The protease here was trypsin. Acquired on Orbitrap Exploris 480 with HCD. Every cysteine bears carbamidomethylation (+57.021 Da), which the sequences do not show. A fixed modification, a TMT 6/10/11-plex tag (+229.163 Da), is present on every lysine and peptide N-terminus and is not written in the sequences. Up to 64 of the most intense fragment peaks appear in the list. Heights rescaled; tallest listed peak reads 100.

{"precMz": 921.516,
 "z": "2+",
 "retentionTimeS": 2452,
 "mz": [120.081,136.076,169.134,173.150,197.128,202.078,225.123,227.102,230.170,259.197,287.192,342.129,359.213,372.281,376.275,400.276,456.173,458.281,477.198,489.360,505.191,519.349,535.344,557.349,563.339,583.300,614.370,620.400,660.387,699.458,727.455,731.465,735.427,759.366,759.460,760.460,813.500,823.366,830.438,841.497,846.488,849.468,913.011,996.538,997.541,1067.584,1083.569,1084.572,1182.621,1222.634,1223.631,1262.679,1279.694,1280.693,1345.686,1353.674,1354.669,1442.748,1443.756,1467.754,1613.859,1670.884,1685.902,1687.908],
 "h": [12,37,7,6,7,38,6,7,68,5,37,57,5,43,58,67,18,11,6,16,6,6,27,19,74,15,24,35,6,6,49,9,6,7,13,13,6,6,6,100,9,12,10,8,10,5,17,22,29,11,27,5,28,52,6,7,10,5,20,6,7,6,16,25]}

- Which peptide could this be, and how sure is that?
  GIYPVSFNDMIK (confidence 99%)

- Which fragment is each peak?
  120.08 → Imm-F
136.08 → Imm-Y
169.13 → internal PV-CO
197.13 → internal PV
230.17 → tag ion
259.20 → a1+
287.19 → b1+
372.28 → a2+
376.28 → y1+
400.28 → b2+
489.36 → y2+
535.34 → a3+
563.34 → b3+
620.40 → y3+
660.39 → b4+
731.47 → a5+
735.43 → y4+
759.46 → b5+
846.49 → b6+
849.47 → y5+
996.54 → y6+
1083.57 → y7+
1084.57 → y7+ 13C
1222.63 → b9+
1279.69 → y9+
1353.67 → b10+
1354.67 → b10+ 13C
1442.75 → y10+

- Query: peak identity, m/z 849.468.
  You are looking at y5+ at m/z 849.468, which corresponds to the last 5 residues (NDMIK), charge 1+.